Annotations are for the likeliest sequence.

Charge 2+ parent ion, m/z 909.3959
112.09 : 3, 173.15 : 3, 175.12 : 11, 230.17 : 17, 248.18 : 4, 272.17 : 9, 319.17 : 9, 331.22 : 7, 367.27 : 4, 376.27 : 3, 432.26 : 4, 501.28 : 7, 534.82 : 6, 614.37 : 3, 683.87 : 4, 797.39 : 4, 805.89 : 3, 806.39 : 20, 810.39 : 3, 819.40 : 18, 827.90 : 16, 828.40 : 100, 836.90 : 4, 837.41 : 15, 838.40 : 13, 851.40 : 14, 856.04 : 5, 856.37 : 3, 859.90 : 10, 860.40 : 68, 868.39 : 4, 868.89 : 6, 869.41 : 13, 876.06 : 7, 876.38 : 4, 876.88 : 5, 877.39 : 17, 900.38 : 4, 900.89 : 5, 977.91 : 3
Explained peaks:
* 175.12 = y1 +R
* 319.17 = y3 +GS
* 331.22 = b1 +(+229.16)-T
* 432.26 = b2 +T
* 501.28 = b3-H3PO4
* 614.37 = b4-H3PO4
* 868.39 = b6-H2O
* 860.40 = parent-H3PO4++
* 877.39 = parent-CH4SO++
* 900.38 = parent-H2O++
* 900.89 = parent-NH3++
* 112.09 = imm. R-NH3
* 230.17 = tag ion
Possible identities:
1. (+229.16)-TTS(+79.97)LSSSYSM(+15.99)EGSR | 55%
2. (+229.16)-TTSLS(+79.97)SSYSM(+15.99)EGSR | 10%
3. (+229.16)-TTSLSS(+79.97)SYSM(+15.99)EGSR | 10%
4. (+229.16)-TTSLSSS(+79.97)YSM(+15.99)EGSR | 5%
Too few site-determining ions to place the modification firmly.
Precursor neutral mass: 1816.777 Da

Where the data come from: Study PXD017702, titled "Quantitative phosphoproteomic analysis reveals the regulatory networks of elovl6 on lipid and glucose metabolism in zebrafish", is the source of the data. Sampled organism(s): Danio rerio. Conditions of this sample: material: liver; extract: IMAC phosphopeptide enrichment; tmt mix: wild type and elovl6 knockout livers. The digesting enzyme was trypsin. Instrument and fragmentation method: Q Exactive Plus, HCD.